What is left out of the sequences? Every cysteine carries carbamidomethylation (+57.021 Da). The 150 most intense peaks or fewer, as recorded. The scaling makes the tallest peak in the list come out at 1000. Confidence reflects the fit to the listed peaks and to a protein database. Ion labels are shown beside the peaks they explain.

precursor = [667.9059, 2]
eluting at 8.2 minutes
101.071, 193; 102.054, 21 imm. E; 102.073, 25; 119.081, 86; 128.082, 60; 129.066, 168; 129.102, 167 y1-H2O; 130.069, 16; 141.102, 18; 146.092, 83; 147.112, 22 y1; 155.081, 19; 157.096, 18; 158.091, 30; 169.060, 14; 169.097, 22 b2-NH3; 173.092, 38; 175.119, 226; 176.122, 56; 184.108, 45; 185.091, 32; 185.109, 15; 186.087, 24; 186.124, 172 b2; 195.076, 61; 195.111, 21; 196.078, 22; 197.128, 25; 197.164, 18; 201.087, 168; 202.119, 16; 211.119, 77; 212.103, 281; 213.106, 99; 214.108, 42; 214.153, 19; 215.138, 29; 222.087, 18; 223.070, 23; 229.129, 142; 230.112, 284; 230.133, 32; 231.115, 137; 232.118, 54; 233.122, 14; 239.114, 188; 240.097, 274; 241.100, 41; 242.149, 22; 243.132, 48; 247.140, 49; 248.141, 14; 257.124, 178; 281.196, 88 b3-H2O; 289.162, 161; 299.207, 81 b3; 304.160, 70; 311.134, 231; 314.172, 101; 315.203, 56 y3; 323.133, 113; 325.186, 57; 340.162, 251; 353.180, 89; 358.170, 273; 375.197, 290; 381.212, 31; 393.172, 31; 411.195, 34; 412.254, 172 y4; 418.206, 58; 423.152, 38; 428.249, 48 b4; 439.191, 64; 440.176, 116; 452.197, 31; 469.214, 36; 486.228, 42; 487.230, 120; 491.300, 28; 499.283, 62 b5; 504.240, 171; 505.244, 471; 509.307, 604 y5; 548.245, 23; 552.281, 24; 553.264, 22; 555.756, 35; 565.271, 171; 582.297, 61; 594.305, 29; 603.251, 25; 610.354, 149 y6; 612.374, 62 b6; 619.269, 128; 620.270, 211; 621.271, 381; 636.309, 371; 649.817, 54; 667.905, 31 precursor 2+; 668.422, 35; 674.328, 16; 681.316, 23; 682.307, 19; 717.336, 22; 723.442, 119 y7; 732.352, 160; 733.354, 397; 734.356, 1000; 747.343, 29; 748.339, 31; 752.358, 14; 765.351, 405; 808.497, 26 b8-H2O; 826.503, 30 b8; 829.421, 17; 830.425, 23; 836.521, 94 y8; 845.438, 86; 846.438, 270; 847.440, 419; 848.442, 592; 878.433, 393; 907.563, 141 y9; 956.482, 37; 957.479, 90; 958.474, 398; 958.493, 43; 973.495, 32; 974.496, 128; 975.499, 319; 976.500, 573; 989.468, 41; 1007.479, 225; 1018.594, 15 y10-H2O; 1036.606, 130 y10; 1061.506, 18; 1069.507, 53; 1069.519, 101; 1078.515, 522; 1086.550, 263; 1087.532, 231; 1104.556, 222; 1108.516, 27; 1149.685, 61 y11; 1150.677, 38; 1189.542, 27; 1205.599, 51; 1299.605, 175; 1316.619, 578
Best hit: GKLEAIITPPPAK - high
Modifications: none
Theoretical neutral mass: 1333.7969 Da
Error: +0.2 ppm
Cleavages seen: 10 of 12
Precursor neutral mass: 1333.797 Da

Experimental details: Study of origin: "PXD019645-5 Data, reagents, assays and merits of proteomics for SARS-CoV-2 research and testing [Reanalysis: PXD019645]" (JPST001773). Deep-scale proteomes of cell line models used in SARS-CoV-2 research (Calu-3, Caco-2, ACE2-transfected A549, Vero E6) and proteome changes upon viral infection of Vero E6 cells, reanalysed here. Cleaved with trypsin. Instrument of acquisition: Orbitrap Fusion Lumos.